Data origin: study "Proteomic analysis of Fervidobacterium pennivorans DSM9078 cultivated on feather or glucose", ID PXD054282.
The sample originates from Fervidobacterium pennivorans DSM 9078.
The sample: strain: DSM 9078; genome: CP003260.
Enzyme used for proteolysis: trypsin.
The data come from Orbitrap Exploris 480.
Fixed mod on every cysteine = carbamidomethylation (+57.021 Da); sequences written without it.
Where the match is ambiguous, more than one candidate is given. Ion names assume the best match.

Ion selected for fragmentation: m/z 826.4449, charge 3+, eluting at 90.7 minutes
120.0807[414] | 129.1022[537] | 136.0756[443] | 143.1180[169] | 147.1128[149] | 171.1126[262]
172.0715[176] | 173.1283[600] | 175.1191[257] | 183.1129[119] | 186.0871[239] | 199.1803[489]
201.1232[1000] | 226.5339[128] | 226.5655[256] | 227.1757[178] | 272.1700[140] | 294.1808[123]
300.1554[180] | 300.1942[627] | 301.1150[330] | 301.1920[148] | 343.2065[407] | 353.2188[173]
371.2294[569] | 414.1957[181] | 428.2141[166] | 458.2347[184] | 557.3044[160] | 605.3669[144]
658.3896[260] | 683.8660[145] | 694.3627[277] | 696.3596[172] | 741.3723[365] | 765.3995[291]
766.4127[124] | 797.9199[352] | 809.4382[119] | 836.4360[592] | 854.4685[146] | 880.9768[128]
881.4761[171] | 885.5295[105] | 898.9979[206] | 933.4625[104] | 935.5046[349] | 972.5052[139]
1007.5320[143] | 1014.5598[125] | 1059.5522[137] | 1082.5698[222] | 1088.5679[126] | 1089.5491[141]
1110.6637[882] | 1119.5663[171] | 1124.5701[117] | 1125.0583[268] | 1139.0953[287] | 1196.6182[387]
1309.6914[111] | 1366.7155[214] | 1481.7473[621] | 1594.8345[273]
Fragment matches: 175.1191 is y1 | 272.1700 is y2 | 343.2065 is y3 | 458.2347 is y4 | 557.3044 is y5 | 694.3627 is y6 | 765.3995 is y7 | 836.4360 is y8 | 935.5046 is y9 | 1082.5698 is y10 | 1196.6182 is y11 | 1309.6914 is y12 | 1366.7155 is y13 | 683.8660 is y13++ | 1481.7473 is y14 | 741.3723 is y14++ | 1594.8345 is y15 | 797.9199 is y15++ | 854.4685 is y16++ | 1139.0953 is y22++ | 201.1232 is b2 | 300.1942 is b3 | 371.2294 is b4 | 183.1129 is b2-H2O | 353.2188 is b4-H2O | 1059.5522 is b21-NH3++ | 173.1283 is a2 | 143.1180 is int(VA-CO) | 171.1126 is int(VA) | 172.0715 is int(NG) | 199.1803 is int(IL-CO) | 227.1757 is int(IL) | 300.1554 is int(GEI) | 301.1150 is int(NGE) | 414.1957 is int(NGEI) | 120.0807 is immonium F
Sequence: SLVAVNGEILN[+0.9840]GINFVAAHVDAPR
Match confidence: 99%
Modifications: deamidation on N11
Formula: C110H177N31O34
Error: +2.2 ppm
Bonds covered: 19 of 23
Protein: M18 family aminopeptidase (Ferpe_0782, H9UBK6)
Residues: 70-93
Residues the ladder does not order: S1-L2, V5-E8